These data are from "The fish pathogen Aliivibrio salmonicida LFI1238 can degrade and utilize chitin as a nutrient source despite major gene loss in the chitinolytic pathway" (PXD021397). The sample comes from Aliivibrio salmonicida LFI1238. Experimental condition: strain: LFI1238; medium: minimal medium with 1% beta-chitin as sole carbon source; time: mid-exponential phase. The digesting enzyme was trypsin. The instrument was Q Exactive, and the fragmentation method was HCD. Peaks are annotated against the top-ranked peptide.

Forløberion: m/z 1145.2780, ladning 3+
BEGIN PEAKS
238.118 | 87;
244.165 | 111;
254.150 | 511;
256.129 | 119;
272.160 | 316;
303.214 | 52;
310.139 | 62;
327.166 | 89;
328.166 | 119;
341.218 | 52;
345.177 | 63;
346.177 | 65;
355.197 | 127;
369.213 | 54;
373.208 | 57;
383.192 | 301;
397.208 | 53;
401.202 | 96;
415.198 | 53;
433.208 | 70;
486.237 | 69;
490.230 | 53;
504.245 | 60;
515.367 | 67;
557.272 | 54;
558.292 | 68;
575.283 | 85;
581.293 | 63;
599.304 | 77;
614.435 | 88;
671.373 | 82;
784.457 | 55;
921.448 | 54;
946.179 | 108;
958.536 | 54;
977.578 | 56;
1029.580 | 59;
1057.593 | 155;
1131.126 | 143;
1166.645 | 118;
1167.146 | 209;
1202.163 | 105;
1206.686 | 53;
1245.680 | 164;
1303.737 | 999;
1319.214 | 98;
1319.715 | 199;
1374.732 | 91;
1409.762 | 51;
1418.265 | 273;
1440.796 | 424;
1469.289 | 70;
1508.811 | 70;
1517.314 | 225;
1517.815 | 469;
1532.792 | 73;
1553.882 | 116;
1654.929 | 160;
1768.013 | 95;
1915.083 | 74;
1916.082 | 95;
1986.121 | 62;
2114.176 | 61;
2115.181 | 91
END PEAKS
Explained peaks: [(244.165, "a3"), (254.150, "b3-H2O"), (272.160, "b3"), (303.214, "y2"), (327.166, "PTQ internal"), (328.166, "PTF-H2O internal"), (346.177, "PTF internal"), (373.208, "a4"), (383.192, "b4-H2O"), (397.208, "PTPT internal"), (401.202, "b4"), (433.208, "PTFS internal"), (490.230, "PTQY internal"), (504.245, "PTFSA internal"), (515.367, "y4"), (575.283, "PTFSAA internal"), (581.293, "b6-H2O"), (599.304, "b6"), (614.435, "y5"), (977.578, "y8"), (1057.593, "y19²⁺"), (1131.126, "y20²⁺"), (1166.645, "y21²⁺"), (1167.146, "y21²⁺ 13C"), (1202.163, "y22²⁺"), (1206.686, "y10"), (1245.680, "y23²⁺"), (1303.737, "y11"), (1319.214, "y24²⁺"), (1319.715, "y24²⁺ 13C"), (1409.762, "y26-NH3²⁺"), (1418.265, "y26²⁺"), (1440.796, "y12"), (1508.811, "y28-NH3²⁺"), (1517.314, "y28²⁺"), (1517.815, "y28²⁺ 13C"), (1553.882, "y13"), (1654.929, "y14"), (1768.013, "y15"), (1915.083, "y16"), (1916.082, "y16 13C"), (1986.121, "y17"), (2114.176, "y19"), (2115.181, "y19 13C")]
Candidate: GITEPTPTFSAAFGAAFLTLHPTQYAEVLVKR
Conf.: 99%
Mods: none
Theoretical neutral mass: 3432.8082 Da
Precursor error: +1.2 ppm
Backbone bonds with an ion: 21 of 31
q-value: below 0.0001
Measured neutral mass: 3432.812 Da
Order not shown by the fragments: G1-T3, P5-T6, P7-T8, G14-A15, T23-Q24, Y25-E27, L29-V30, K31-R32